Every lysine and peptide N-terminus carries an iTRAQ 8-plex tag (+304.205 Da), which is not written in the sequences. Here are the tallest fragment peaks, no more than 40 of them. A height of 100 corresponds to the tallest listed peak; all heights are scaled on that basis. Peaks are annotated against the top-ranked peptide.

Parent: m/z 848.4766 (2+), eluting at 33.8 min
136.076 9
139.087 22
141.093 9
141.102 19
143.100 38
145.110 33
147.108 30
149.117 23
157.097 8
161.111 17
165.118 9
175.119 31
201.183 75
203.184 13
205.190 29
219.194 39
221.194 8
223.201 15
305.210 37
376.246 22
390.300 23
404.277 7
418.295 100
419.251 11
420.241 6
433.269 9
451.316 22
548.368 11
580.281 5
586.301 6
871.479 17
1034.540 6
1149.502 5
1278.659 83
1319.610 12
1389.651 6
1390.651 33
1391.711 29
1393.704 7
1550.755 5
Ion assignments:
y1	175.119
y5	580.281
y10	1034.540
y12	1278.659
b1	418.295
a1	390.300
int(PFAAAQ)	586.301
Possible identities:
  LPFAAAQIGNSFR - very likely, 90%
Modifications: only the fixed ones | Theoretical neutral mass: 1694.9411 Da | Bonds covered: 4 of 12 | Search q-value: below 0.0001 | Order taken from the database: P2-F3, A4-I8, G9-F12

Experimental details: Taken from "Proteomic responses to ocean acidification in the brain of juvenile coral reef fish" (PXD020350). The sample originates from Acanthochromis polyacanthus. Sample details: material: whole brain; time: juvenile, 5 weeks old; extract: protein, tryptic peptides, SCX fractionated; mixed channels: control and elevated CO2 (short-term, long-term, inter-generational) for sensitive and tolerant parental phenotypes. The proteins had been digested by trypsin. Note that the instrument was Q Exactive HF.